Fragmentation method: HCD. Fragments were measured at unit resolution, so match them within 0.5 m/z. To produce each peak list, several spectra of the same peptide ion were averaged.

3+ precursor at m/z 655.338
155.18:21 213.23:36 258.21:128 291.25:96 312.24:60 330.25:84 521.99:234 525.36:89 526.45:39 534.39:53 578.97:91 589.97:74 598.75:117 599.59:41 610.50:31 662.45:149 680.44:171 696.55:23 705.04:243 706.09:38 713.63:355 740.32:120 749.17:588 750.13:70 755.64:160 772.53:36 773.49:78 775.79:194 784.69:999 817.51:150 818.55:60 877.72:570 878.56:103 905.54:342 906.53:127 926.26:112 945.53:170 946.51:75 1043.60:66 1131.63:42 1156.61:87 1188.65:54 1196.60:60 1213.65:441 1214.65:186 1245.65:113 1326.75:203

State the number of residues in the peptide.
18 residues in total.

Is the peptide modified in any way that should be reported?
No, nothing to report.

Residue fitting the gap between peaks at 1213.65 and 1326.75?
Peak-to-peak difference 113.10; matches leucine or isoleucine (L/I), residue mass 113.08.

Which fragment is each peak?
521.99 y9(2+); 578.97 y10(2+) or b11-H2O(2+); 598.75 y11-H2O(2+) or y11-NH3(2+); 610.50 a6; 662.45 y6; 713.63 y13(2+); 740.32 y14-H2O(2+) or y14-NH3(2+); 749.17 y14(2+); 772.53 y7-H2O; 773.49 y7-NH3; 775.79 y15-H2O(2+) or y15-NH3(2+); 784.69 y15(2+); 877.72 y16(2+); 905.54 y8; 906.53 y8 iso1; 926.26 y17(2+); 1156.61 y10; 1196.60 y11-NH3; 1213.65 y11; 1214.65 y11 iso1; 1326.75 y12

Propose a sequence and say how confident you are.
LPWAAVIGNHDQEGTLSR (99%)

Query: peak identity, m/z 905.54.
Identity of m/z 905.54: y8 - the last 8 residues (DQEGTLSR), charge 1+.

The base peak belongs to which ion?
m/z 784.69, ion y15(2+), the last 15 residues (AAVIGNHDQEGTLSR), charge 2+.

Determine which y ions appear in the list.
y6, y8, y9, y10, y11, y12, y13, y14, y15, y16 and y17.